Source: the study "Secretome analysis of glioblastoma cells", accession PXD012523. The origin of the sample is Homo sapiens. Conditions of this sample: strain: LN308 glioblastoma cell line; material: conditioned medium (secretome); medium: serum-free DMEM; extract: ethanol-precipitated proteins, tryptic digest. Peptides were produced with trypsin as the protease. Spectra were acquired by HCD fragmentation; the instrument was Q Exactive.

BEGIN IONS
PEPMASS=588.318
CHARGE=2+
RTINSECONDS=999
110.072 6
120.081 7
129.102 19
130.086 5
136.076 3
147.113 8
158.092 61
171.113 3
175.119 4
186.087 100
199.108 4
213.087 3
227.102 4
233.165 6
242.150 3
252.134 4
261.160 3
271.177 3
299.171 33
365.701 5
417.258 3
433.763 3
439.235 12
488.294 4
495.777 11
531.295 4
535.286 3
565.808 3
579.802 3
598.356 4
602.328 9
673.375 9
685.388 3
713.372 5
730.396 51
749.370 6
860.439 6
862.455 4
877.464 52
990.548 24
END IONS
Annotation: 147.11: y1 | 417.26: y3 | 488.29: y4 | 673.38: y6 | 730.40: y7 | 365.70: y7++ | 877.46: y8 | 439.24: y8++ | 990.55: y9 | 495.78: y9++ | 531.30: y10++ | 186.09: b2 | 299.17: b3 | 129.10: y1-H2O | 130.09: y1-NH3 | 713.37: y7-NH3 | 860.44: y8-NH3 | 158.09: a2 | 271.18: a3 | 579.80: p-NH3++ | 233.17: int LF-CO | 261.16: int LF | 120.08: F immonium
Match: [+57.0215]-GALFGANANRK 85%; else something else 15%
Elemental formula: C50H82N18O15
Bond coverage: 8 of 10
Protein: V-type proton ATPase subunit E 1 (ATP6V1E1, P36543)
Residues: 213-223
Precursor neutral mass: 1174.621 Da